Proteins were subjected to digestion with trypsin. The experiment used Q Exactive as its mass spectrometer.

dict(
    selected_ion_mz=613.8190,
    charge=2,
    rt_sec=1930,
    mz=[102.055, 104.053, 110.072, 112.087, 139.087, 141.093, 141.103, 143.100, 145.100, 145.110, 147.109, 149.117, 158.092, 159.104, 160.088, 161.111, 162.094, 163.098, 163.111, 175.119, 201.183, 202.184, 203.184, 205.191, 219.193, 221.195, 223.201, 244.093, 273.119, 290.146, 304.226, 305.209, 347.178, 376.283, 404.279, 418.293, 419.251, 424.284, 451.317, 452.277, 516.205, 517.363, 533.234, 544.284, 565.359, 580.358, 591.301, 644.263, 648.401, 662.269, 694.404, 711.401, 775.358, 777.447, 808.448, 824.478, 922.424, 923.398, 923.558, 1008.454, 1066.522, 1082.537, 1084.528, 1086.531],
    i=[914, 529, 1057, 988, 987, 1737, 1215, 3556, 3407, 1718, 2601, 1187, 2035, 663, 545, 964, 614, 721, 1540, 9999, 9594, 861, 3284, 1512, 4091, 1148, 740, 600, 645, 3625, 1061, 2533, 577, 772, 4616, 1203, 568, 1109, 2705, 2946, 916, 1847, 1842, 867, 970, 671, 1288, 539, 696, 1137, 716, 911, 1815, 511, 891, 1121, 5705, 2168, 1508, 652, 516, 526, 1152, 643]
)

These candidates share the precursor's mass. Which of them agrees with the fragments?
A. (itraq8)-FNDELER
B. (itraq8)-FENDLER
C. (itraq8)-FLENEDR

C, (itraq8)-FLENEDR. A count of matched b and y ions gives 3 for A, 3 for B and 9 for C.

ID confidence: 99%
Assigned peaks:
| m/z | ion |
|---|---|
| 175.119 | y1 |
| 290.146 | y2 |
| 533.234 | y4 |
| 662.269 | y5 |
| 775.358 | y6 |
| 452.277 | b1 |
| 565.359 | b2 |
| 694.404 | b3 |
| 808.448 | b4 |
| 158.092 | y1-NH3 |
| 273.119 | y2-NH3 |
| 516.205 | y4-NH3 |
| 644.263 | y5-H2O |
| 424.284 | a1 |
| 102.055 | E immonium |
| 112.087 | R-NH3 immonium |
| 305.209 | tag ion |